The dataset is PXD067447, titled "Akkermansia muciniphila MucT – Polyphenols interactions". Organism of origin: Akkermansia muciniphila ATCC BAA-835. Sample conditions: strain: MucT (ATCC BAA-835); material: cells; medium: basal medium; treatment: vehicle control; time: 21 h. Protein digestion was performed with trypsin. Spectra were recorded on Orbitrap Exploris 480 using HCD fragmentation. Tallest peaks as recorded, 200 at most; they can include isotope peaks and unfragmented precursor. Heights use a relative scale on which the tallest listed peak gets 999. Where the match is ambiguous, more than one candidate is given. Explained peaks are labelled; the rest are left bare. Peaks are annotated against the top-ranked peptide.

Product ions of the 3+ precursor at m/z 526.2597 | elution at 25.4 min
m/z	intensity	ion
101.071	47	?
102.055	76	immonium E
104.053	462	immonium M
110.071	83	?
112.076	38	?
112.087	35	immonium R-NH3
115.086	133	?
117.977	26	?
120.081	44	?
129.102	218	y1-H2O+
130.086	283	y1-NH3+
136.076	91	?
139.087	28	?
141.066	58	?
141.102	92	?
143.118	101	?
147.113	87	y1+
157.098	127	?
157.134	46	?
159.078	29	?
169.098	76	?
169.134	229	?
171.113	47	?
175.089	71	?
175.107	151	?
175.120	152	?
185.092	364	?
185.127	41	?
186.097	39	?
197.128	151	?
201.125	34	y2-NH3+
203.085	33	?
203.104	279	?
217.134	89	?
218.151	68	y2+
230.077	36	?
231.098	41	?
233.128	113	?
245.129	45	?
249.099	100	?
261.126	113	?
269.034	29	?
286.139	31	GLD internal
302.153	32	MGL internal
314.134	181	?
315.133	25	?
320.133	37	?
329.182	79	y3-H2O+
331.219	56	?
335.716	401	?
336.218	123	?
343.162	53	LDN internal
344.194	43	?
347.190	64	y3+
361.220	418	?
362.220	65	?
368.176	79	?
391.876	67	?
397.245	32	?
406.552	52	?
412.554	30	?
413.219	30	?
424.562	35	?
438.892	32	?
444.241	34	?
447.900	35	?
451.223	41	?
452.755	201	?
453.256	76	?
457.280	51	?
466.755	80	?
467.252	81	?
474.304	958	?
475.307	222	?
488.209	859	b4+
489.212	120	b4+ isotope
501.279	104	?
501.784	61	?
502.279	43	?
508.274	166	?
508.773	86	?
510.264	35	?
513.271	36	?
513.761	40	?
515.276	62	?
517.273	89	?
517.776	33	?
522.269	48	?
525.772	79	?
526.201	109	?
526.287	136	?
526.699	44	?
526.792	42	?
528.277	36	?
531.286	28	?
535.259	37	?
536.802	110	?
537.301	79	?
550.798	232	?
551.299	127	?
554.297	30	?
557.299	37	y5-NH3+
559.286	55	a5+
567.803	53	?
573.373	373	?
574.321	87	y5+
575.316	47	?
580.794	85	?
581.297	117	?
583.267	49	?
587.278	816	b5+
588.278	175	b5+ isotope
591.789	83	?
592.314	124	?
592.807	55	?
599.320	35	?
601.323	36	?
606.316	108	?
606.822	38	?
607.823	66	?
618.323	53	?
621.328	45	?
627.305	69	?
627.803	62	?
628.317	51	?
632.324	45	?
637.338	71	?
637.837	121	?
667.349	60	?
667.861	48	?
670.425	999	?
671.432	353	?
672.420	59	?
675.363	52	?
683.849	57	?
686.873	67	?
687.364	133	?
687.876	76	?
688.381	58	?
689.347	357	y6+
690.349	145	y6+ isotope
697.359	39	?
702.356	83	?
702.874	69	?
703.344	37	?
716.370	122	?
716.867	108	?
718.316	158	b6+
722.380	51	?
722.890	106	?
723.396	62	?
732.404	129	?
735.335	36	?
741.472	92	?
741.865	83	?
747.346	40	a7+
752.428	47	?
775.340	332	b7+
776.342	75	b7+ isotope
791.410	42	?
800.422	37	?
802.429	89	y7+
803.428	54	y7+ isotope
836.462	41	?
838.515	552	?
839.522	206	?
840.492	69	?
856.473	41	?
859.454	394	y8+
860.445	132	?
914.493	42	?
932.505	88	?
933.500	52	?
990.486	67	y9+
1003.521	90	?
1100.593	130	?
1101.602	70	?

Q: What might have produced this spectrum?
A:
#1 RDTDVMGLDNLEAK: near certain
Another precursor seems to contribute: TTEPYGKKNPFPAPVLSVR/4 at m/z 526.04, with y1+ 175.120, b2+ 203.104, y3+ 361.220, y4+ 474.304, y5+ 573.373, y6+ 670.425, y8+ 838.515